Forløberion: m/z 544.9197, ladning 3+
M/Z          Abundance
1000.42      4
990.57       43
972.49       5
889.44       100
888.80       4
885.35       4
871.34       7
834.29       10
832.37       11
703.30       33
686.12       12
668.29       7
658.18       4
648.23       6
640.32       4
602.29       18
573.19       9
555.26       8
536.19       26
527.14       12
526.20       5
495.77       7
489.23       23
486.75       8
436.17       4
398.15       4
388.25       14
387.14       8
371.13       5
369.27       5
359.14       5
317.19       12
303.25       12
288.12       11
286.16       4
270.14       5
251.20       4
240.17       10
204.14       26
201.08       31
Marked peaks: 303.25 y(2); 648.23 y(5); 834.29 y(7); 251.20 b(2); 398.15 b(3); 526.20 b(4); 686.12 b(5); 286.16 y(2)-NH3; 668.29 b(5)-H2O
Possible sequences:
1) IHFQC(+57.02)IGETEDQR (confidence 0.90)
PTMs: carbamidomethylation on C5
Chemical formula: C68H105N21O24S
Theoretical neutral mass: 1631.7362 Da
Precursor mass error: +0.7 ppm
Explained intensity: 12%
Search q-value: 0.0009
Protein: Signal transduction histidine-protein kinase/phosphatase DegS (degS, P13799)
Protein's organism: Bacillus subtilis

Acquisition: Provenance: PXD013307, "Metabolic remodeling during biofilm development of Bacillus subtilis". In terms of species, the sample is from Bacillus subtilis subsp. subtilis NCIB 3610 = ATCC 6051 = DSM 10. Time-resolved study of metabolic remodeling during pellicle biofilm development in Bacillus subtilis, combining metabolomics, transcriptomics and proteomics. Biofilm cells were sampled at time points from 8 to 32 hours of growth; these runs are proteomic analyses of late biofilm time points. Sample details: strain: NCIB 3610; material: pellicle biofilm cells; time: 28 h. Proteolysis: trypsin. Fragmentation technique: HCD. The fragment scans are low resolution (about ±0.5 m/z).